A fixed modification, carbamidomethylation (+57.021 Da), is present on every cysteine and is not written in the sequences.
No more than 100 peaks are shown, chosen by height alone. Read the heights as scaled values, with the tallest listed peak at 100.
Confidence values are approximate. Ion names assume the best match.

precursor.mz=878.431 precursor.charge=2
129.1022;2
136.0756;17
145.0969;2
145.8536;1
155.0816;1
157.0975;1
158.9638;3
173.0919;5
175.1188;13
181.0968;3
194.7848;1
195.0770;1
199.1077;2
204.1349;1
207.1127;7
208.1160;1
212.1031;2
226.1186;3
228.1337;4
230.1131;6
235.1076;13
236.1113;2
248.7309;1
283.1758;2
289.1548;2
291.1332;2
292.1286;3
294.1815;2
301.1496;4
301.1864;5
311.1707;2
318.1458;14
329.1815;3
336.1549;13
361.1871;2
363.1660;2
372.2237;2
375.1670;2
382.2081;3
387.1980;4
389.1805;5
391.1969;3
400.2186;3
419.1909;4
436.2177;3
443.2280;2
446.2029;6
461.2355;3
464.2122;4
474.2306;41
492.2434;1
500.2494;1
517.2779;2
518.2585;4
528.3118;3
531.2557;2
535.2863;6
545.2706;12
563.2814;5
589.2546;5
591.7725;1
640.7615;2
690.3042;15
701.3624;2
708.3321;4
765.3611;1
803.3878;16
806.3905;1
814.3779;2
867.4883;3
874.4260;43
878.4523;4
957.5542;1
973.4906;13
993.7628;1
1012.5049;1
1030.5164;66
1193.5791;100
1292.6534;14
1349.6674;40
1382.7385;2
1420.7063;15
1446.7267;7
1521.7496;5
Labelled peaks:
175.1188	y1
387.1980	y3
474.2306	y4
589.2546	y5
690.3042	y6
803.3878	y7
874.4260	y8
973.4906	y9
1030.5164	y10
1193.5791	y11
1292.6534	y12
1349.6674	y13
1420.7063	y14
1521.7496	y15
235.1076	b2
336.1549	b3
464.2122	b5
563.2814	b6
1012.5049	y10-H2O
318.1458	b3-H2O
389.1805	b4-H2O
446.2029	b5-H2O
545.2706	b6-H2O
708.3321	b7-H2O
765.3611	b8-H2O
207.1127	a2
436.2177	a5
535.2863	a6
129.1022	int GV-CO
145.0969	int AT-CO
155.0816	int AT-H2O
157.0975	int GV
173.0919	int AT
212.1031	int TAG-H2O
228.1337	int AGV
230.1131	int TAG
301.1496	int ATAG
329.1815	int TAGV
391.1969	int AGVY
136.0756	Y immonium
208.1160	a2+i
236.1113	b2+i
Sequences that fit:
#1 YATAGVYGVALTDSPDR | 99%
Modified residues: none
Calculated mass: 1754.8475 Da
Explained intensity: 85%
Backbone bonds with an ion: 14 of 16
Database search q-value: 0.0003
From protein: Uncharacterized protein (NVIE_024930, A0A060HNN1)
Location: 160-176
Organism: Nitrososphaera viennensis
Precursor neutral mass: 1754.847 Da
Order taken from the database: Y1-A2, P15-D16

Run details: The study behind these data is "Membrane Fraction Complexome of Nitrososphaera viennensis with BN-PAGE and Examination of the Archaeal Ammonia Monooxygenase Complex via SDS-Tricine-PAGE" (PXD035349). The sample under study is from Nitrososphaera viennensis EN76. Conditions of this sample: strain: EN76; material: membrane fraction; medium: freshwater medium with ammonium chloride and pyruvate; setting: continuous bioreactor culture; extract: n-dodecyl-beta-D-maltoside solubilised membrane proteins, gel bands. Protease for the digest: trypsin. Note that the instrument was Q Exactive HF. Multiply charged fragments may be listed at their singly charged m/z, since the data were charge-deconvoluted.